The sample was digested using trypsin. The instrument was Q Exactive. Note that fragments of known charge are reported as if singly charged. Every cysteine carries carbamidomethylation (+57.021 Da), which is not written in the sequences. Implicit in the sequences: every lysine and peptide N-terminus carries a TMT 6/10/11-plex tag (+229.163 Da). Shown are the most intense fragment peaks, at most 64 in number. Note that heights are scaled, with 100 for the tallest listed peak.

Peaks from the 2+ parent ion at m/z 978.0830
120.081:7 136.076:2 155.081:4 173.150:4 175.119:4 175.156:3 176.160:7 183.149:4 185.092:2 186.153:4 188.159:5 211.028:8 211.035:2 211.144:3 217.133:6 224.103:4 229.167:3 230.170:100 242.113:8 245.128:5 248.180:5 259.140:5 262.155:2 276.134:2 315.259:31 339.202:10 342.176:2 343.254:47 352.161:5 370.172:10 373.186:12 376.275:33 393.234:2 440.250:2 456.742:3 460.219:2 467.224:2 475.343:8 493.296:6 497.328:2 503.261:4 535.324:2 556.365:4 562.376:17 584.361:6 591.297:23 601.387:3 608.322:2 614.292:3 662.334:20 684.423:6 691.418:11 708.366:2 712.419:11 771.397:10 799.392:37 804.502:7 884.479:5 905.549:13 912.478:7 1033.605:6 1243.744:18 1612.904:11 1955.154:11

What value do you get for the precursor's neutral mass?
The m/z less the proton mass (1.00728), all multiplied by 2, is 1954.151 Da.

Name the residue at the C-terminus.
K, lysine.

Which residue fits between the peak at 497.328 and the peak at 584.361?
The interval measures 87.033 and matches serine (S), residue mass 87.032.

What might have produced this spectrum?
LPGSQPLQTLESVK (0.99)

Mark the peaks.
y1 376.275
y2 475.343
y3 562.376
y4 691.418
y5 804.502
y6 905.549
y7 1033.605
y9 1243.744
y13 1612.904
b1 343.254
b3 497.328
b4 584.361
b5 712.419
a1 315.259
a4 556.365
a5 684.423
precursor 1955.154
int PGS-H2O 224.103
int PGS 242.113
int QPL 339.202
int PGSQ 370.172
int PLQT 440.250
int PGSQP 467.224
intact tag 230.170

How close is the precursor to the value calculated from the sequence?
By calculation the m/z is 978.0825, which means an error of +0.5 ppm.

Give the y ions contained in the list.
y1, y2, y3, y4, y5, y6, y7, y9 and y13.

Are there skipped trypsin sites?
None present.

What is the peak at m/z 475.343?
mz=475.343; ion=y2; description=the last 2 residues (VK), charge 1+